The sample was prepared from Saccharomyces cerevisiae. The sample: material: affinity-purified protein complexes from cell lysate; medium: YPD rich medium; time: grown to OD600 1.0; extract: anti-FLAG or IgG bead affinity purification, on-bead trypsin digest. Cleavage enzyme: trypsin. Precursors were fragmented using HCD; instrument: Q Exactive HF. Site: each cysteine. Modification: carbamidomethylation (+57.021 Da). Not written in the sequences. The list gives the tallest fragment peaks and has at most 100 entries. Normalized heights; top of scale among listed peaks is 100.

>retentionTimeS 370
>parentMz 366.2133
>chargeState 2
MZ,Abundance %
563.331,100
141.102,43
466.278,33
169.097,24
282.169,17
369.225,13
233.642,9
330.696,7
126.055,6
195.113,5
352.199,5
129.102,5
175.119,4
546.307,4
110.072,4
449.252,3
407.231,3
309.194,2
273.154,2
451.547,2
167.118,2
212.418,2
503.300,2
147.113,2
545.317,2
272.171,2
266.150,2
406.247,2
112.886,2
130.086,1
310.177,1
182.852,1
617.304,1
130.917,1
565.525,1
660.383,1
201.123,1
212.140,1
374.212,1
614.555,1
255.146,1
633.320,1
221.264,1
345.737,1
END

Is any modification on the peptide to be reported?
Nope.

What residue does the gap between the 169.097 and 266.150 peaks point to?
Gap: 97.053 | Match: proline (P) | Residue mass: 97.053

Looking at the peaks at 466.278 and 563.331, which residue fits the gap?
Difference 97.053, in line with proline (P) (residue mass 97.053).

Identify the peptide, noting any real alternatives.
APPPPPR
Chance of being right: 0.99
Alternative assignments: none

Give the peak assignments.
y1 at 175.119 | y2 at 272.171 | y3 at 369.225 | y4 at 466.278 | y4++ at 233.642 | y5 at 563.331 | y5++ at 282.169 | y6 at 660.383 | y6++ at 330.696 | b2 at 169.097 | b3 at 266.150 | y2-NH3 at 255.146 | y3-NH3 at 352.199 | y4-NH3 at 449.252 | y5-NH3 at 546.307 | a2 at 141.102 | internal PP-CO at 167.118 | internal PP at 195.113

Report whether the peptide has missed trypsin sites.
No, none.

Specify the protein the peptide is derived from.
Actin-binding protein (ABP1, P15891), residues 517 to 523 (shared; other genes: 1).

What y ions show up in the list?
y1, y2, y3, y4, y5 and y6.